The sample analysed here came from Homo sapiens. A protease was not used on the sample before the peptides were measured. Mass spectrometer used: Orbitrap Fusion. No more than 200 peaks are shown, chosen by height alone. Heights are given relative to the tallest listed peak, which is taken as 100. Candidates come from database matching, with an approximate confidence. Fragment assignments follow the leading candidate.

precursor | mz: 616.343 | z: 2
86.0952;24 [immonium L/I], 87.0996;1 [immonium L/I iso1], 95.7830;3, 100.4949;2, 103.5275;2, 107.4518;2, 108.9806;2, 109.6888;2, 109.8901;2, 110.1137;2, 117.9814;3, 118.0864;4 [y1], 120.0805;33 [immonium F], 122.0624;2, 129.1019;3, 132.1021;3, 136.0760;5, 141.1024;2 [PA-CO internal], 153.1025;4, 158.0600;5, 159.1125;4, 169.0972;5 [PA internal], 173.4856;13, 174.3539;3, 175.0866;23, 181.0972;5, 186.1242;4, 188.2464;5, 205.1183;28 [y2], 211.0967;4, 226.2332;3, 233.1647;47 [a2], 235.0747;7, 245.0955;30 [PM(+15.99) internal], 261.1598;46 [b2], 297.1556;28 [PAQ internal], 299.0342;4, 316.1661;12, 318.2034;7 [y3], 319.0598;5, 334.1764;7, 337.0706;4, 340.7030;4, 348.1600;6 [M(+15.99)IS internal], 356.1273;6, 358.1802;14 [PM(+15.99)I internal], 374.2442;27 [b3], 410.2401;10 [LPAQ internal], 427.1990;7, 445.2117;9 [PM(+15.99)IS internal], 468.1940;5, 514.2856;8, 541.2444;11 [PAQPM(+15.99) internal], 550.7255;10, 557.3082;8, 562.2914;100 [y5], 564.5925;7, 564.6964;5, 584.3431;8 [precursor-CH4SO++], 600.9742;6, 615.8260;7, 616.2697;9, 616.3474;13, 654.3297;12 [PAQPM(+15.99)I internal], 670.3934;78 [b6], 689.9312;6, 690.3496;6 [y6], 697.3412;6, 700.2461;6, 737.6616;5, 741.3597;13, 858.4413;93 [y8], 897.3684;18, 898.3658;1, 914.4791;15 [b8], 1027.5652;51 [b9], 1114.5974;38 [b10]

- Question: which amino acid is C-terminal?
  Valine (V).

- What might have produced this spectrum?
  FLLPAQPM(+15.99)ISV (99%)

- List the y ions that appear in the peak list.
  y1, y2, y3, y5, y6 and y8.

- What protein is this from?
  Kynurenine 3-monooxygenase (KMO, O15229), residues 278 to 288.

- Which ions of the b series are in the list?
  b2, b3, b6, b8, b9 and b10.